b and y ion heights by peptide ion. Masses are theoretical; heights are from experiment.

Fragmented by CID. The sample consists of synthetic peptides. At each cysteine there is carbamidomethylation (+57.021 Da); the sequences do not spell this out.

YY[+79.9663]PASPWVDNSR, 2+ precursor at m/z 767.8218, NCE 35
peak 376.194 30 "y(3)"
peak 407.100 80 "b(2)"
peak 437.214 10 "y(7) 2+"
peak 480.730 10 "y(8) 2+"
peak 491.221 100 "y(4)"
peak 504.153 60 "b(3)"
peak 564.775 1000 "y(10) 2+"
peak 575.190 130 "b(4)"
peak 590.289 50 "y(5)"
peak 662.222 280 "b(5)"
peak 759.275 350 "b(6)"
peak 776.369 20 "y(6)"
peak 873.421 600 "y(7)"
peak 945.354 20 "b(7)"
peak 960.453 300 "y(8)"
peak 1031.490 30 "y(9)"
peak 1044.423 70 "b(8)"
peak 1128.543 170 "y(10)"
peak 1159.450 20 "b(9)"
peak 1273.493 10 "b(10)"

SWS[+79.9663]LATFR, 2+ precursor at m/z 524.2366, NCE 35
peak 175.119 90 "y(1)"
peak 274.119 780 "b(2)"
peak 304.182 10 "y(5) 2+"
peak 322.187 190 "y(2)"
peak 387.681 50 "y(6) 2+"
peak 423.235 550 "y(3)"
peak 441.117 90 "b(3)"
peak 480.721 210 "y(7) 2+"
peak 494.272 810 "y(4)"
peak 554.201 20 "b(4)"
peak 607.356 310 "y(5)"
peak 625.238 130 "b(5)"
peak 726.286 30 "b(6)"
peak 774.355 1000 "y(6)"
peak 873.354 20 "b(7)"

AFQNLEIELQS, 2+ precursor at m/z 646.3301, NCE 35
peak 234.108 409 "y(2)"
peak 347.193 341 "y(3)"
peak 461.214 364 "b(4)"
peak 476.235 23 "y(4)"
peak 574.298 591 "b(5)"
peak 589.319 136 "y(5)"
peak 703.341 45 "b(6)"
peak 718.362 500 "y(6)"
peak 816.425 45 "b(7)"
peak 831.446 909 "y(7)"
peak 945.489 409 "y(8)"
peak 1058.552 1000 "b(9)"
peak 1073.547 68 "y(9)"